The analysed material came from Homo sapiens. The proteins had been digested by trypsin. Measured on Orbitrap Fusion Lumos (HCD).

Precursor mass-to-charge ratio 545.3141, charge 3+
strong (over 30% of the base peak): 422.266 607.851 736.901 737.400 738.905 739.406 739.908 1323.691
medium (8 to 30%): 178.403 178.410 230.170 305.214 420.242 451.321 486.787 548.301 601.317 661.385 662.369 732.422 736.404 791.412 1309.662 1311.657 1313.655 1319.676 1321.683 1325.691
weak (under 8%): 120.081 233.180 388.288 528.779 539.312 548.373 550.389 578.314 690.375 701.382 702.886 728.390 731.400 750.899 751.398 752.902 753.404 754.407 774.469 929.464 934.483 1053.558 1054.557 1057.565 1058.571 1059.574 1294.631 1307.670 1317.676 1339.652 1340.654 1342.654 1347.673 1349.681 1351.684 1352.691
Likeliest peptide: none found
Observed mass: 1632.920 Da